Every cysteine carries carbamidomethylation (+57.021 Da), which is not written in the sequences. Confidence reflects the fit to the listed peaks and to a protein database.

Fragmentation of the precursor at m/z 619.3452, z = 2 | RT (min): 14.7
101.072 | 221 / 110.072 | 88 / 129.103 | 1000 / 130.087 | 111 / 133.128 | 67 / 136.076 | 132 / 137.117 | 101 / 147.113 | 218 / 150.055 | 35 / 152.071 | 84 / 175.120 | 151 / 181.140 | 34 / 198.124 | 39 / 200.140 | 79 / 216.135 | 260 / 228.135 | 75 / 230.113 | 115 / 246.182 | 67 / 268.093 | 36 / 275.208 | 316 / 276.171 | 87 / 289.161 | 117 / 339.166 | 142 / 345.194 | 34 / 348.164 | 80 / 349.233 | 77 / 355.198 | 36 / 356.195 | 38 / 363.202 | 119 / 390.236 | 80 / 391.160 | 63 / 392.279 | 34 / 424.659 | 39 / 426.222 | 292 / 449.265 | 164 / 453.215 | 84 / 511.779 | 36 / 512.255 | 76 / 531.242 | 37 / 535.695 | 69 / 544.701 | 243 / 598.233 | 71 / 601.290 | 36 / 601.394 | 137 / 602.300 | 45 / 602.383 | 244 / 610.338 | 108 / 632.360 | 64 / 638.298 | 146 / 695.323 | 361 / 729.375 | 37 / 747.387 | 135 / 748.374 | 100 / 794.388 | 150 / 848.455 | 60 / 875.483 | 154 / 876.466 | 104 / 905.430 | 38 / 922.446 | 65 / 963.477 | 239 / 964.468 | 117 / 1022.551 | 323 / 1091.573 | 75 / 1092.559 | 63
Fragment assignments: {"y1-18": 129.103, "y1-17": 130.087, "y1": 147.113, "b2-18": 198.124, "b2": 216.135, "y2": 275.208, "b3-18": 345.194, "b3": 363.202, "y3": 390.236, "y8^2": 511.779, "precursor-18^2": 610.338, "y5": 632.360, "y6-18": 729.375, "y6": 747.387, "b7": 848.455, "y7": 875.483, "b8": 963.477, "y8": 1022.551, "b9": 1091.573}
Proposed sequence: SKFKDLEDKK
Est. probability: 99%
Theoretical neutral mass: 1236.6714 Da; Mass error: +3.6 ppm; Matched intensity: 42%; Backbone bonds with an ion: 7 of 9; From protein: Ubiquitin carboxyl-terminal hydrolase 14 (USP14, P54578); Organism: Homo sapiens; Observed mass: 1236.676 Da; Residues the ladder does not order: S1-K2, L6-E7

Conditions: Sample source (organism): Homo sapiens. Conditions of this sample: extract: whole proteome; method: triplex SILAC (light/medium/heavy), basic reversed-phase fractionation, Q Exactive; silac mix: light DMSO, medium lenalidomide 1 uM, heavy lenalidomide 10 uM; fraction: 10. Digestion: trypsin. The fragments were produced by HCD.